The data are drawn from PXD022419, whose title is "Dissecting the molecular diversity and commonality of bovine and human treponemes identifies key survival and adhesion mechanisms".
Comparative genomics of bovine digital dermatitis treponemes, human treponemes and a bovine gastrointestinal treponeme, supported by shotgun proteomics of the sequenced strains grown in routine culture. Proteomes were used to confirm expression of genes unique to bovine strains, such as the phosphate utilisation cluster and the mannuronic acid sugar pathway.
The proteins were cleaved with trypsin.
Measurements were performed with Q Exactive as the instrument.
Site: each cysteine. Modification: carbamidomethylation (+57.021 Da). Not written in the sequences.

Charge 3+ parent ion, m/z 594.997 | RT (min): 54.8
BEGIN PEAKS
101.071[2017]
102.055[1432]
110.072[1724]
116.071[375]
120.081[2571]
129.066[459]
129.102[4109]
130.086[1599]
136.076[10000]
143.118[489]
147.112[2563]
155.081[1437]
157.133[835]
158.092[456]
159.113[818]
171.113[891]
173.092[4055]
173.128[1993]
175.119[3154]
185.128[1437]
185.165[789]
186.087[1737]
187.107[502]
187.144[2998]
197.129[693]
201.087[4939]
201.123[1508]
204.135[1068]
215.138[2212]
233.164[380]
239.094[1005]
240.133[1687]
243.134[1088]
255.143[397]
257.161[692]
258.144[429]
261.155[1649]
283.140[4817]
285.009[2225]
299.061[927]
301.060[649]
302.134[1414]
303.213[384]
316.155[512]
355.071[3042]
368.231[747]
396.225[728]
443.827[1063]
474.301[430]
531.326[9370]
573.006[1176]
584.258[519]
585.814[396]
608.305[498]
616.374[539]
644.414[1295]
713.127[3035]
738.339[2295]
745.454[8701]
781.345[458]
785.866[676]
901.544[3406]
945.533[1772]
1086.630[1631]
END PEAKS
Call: AETPGQIGQGVTIGSIVR 99%
Modified residues: none; Chemical formula: C76H131N23O26; Bonds covered: 10 of 17; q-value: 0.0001; Protein: Flagellar hook-associated protein 1 (flgK, A0A0B7GSY7); Protein positions: 57-74; Order taken from the database: A1-E2, P4-Q6, G8-Q9, G10-V11, S15-V17
Ions assigned: 101.071 -> Q immonium, 102.055 -> E immonium, 158.092 -> y1-NH3, 173.092 -> a2, 175.119 -> y1, 201.087 -> b2, 240.133 -> GVT-H2O internal, 257.161 -> y2-NH3, 258.144 -> GVT internal, 283.140 -> PGQ internal, 302.134 -> b3, 396.225 -> PGQI internal, 474.301 -> y4, 531.326 -> y5, 584.258 -> b6, 644.414 -> y6, 745.454 -> y7, 901.544 -> y9, 1086.630 -> y11